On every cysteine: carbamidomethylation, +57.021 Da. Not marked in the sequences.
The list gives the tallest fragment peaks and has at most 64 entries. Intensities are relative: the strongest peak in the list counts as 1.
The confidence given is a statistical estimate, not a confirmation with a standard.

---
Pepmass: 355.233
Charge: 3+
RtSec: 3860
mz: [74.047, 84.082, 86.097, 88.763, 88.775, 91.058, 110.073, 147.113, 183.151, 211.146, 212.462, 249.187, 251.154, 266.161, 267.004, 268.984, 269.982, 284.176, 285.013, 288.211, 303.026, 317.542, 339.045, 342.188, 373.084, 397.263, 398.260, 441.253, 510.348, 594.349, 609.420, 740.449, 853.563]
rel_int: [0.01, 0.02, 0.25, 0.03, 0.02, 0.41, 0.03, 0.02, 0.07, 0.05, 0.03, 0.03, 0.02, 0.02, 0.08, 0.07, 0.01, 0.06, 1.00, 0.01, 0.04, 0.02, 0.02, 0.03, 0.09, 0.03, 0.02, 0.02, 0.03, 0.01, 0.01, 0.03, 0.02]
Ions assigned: 147.113: y1 +K, 284.176: y2 +H, 397.263: y3 +I, 510.348: y4 +I, 609.420: y5 +V, 740.449: y6 +M, 211.146: b2 +LP, 183.151: a2, 342.188: PLM internal, 84.082: immonium K-NH3, 86.097: immonium L/I, 110.073: immonium H
Peptide call: LPLMVIIHK
Reliability: 0.90
Runners-up: none in contention
Modified residues: none
Calculated monoisotopic mass: 1062.6624 Da
Matched intensity: 24%
Backbone bonds with an ion: 7 of 8
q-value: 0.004
Observed mass: 1062.677 Da
Cleavage: one end was not made by the enzyme
Residues whose order the peaks leave open: L1-P2

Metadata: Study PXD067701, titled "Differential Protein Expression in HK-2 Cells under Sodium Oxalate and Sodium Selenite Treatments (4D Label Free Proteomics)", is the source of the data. The material is from Homo sapiens. Experimental condition: strain: HK-2; material: cells. Peptides were produced with trypsin as the protease. Measured on Q Exactive (HCD).